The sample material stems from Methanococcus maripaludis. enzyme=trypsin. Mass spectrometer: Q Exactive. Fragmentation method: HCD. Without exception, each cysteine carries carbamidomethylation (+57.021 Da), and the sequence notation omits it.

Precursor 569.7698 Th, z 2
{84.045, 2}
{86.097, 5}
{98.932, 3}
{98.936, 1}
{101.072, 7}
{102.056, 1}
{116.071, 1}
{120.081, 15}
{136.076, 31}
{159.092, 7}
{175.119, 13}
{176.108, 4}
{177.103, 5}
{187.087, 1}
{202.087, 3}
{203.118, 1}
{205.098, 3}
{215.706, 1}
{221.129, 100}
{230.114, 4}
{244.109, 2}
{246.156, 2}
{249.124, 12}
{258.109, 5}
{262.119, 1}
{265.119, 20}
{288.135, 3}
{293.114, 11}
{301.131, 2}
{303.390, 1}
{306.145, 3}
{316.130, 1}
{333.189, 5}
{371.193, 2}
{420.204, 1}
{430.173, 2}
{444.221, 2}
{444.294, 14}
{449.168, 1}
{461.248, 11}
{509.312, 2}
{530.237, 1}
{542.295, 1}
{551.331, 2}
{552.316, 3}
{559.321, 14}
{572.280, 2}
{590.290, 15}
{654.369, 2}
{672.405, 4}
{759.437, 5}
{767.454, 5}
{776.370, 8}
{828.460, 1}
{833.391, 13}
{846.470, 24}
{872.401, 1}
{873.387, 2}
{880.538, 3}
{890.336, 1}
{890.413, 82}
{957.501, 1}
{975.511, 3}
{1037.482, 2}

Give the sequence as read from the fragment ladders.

The precursor's neutral mass is 1137.525 Da, given m/z 569.7698 and charge 2+.

From the C-terminus, the y series, with water plus one proton (19.018) as its origin:
y1 175.119: +156.101 = R
y2 246.156: +71.037 = A
y3 333.189: +87.033 = S
y4 461.248: +128.059 = Q
y5 590.290: +129.042 = E
y6 776.370: +186.080 = W
y7 833.391: +57.021 = G
y8 890.413: +57.022 = G
y9 1037.482: +147.069 = F
Between the last y ion and the whole peptide (MH+): 101.05 = T

b ladder as read from the N-terminus, with a proton (1.007) as the base:
b2 249.124: +248.117 = a gap, perhaps F + T
b3 306.145: +57.021 = G

TFGGWEQSAR matches; calculated mass 1137.520 Da.

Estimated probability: 99%
Peak annotations: 84.045: imm. E-H2O; 101.072: imm. Q; 102.056: imm. E; 120.081: imm. F; 159.092: imm. W; 175.119: y1+; 177.103: FG-CO internal; 205.098: FG internal; 221.129: a2+; 230.114: EQ-CO internal; 244.109: GW internal; 246.156: y2+; 249.124: b2+; 258.109: EQ internal; 262.119: FGG internal; 288.135: b3-H2O+; 301.131: GGW internal; 306.145: b3+; 316.130: WE internal; 333.189: y3+; 430.173: GGWE internal; 444.221: y4-NH3+; 461.248: y4+; 572.280: y5-H2O+; 590.290: y5+; 776.370: y6+; 833.391: y7+; 872.401: y8-H2O+; 873.387: y8-NH3+; 890.413: y8+; 1037.482: y9+